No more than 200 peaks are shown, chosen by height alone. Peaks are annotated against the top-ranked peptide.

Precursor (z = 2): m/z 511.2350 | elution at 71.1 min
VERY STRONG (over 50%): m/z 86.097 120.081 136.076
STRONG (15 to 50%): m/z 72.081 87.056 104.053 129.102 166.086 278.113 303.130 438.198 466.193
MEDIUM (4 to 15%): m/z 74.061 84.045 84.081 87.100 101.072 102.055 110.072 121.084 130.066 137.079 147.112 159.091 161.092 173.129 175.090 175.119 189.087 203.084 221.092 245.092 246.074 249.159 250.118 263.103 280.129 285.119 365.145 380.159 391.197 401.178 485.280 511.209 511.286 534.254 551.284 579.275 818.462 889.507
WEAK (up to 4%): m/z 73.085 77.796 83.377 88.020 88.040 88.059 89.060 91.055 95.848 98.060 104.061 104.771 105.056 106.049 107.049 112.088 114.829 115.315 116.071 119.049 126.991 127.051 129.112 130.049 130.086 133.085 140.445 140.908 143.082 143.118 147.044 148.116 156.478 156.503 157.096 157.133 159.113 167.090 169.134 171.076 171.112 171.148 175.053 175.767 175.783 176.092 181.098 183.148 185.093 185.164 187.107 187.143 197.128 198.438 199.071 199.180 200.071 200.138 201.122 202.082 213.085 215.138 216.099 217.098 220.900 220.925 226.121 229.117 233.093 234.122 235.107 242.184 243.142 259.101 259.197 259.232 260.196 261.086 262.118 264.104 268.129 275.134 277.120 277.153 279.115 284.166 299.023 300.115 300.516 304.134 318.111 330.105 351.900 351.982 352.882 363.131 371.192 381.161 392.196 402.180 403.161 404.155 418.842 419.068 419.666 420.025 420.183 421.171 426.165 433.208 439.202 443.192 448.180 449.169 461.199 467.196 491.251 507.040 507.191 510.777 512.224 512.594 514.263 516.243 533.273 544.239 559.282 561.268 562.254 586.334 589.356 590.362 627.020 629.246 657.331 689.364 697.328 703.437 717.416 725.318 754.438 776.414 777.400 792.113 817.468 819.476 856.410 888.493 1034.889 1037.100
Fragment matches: 166.086 y1 +F | 280.129 y2 +N | 443.192 y3 +Y | 189.087 b2 +TS | 303.130 b3 +N | 466.193 b4 +Y | 579.275 b5 +I | 262.118 y2-H2O | 263.103 y2-NH3 | 426.165 y3-NH3 | 171.076 b2-H2O | 285.119 b3-H2O | 448.180 b4-H2O | 449.169 b4-NH3 | 561.268 b5-H2O | 562.254 b5-NH3 | 725.318 b6-NH3 | 74.061 a1 | 161.092 a2 | 275.134 a3 | 438.198 a4 | 551.284 a5 | 202.082 internal SN | 249.159 internal YI-CO | 250.118 internal NY-CO | 277.153 internal YI | 278.113 internal NY | 365.145 internal SNY | 391.197 internal NYI | 86.097 imm L/I | 87.056 imm N | 120.081 imm F | 136.076 imm Y | 87.100 imm L/I isotope | 121.084 imm F isotope | 137.079 imm Y isotope | 167.090 y1 isotope | 264.104 y2-NH3 isotope | 279.115 internal NY isotope | 304.134 b3 isotope | 439.202 a4 isotope | 467.196 b4 isotope
Candidate: TSNYIYNF 99%
Calculated monoisotopic mass: 1020.4553 Da
Precursor mass error: +0.2 ppm
Bonds covered: 6 of 7
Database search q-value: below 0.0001
From protein: Diphthine--ammonia ligase (DPH6, Q7L8W6)
Observed mass: 1020.455 Da
Stretches of unproven order: T1-S2

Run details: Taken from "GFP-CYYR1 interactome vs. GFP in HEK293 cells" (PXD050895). The biological source of the sample is Homo sapiens. The sample: strain: HEK293; material: cell lysate; extract: GFP-Trap affinity pull-down. The protease used was trypsin. Spectra were recorded on Q Exactive HF-X using HCD fragmentation.